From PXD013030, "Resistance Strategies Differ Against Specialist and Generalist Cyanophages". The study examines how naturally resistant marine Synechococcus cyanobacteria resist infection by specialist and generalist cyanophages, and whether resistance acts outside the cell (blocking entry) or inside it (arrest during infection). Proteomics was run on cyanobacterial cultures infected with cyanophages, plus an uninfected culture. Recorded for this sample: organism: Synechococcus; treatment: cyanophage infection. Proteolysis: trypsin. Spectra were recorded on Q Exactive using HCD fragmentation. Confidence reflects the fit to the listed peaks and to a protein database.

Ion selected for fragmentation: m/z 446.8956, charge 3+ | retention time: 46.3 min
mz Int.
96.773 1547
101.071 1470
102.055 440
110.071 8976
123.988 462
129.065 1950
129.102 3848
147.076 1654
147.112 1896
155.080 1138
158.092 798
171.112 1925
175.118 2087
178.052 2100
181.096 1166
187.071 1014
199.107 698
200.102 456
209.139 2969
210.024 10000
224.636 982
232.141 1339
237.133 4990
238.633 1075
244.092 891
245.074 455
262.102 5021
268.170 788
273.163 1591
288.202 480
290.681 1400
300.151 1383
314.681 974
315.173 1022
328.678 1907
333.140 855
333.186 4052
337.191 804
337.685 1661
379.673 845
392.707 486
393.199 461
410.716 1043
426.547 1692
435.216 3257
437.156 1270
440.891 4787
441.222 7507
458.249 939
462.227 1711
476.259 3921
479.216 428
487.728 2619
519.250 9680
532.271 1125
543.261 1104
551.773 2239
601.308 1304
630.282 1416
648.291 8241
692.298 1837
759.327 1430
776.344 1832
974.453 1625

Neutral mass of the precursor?
1337.665 Da, i.e. (m/z − 1.00728) × 3.

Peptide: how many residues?
A total of 12 residues.

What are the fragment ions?
- 101.071: imm. Q
- 102.055: imm. E
- 110.071: imm. H
- 158.092: y1-17
- 171.112: int PT-28
- 175.118: y1
- 181.096: int PT-18
- 187.071: int EG
- 199.107: int PT
- 209.139: a2
- 232.141: y2
- 237.133: b2
- 273.163: b5-18^2
- 315.173: y3-18
- 333.186: y3
- 337.191: b6-18^2
- 337.685: b6-17^2
- 379.673: y7-18^2
- 410.716: b7^2
- 440.891: prec-18^3
- 441.222: prec-17^3
- 462.227: y4
- 479.216: y9-17^2
- 487.728: y9^2
- 519.250: y5
- 543.261: y10-17^2
- 551.773: y10^2
- 601.308: y11^2
- 630.282: y6-18
- 648.291: y6
- 759.327: y7-17
- 776.344: y7
- 974.453: y9

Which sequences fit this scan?
1) HVKPTQEGETGR [99%]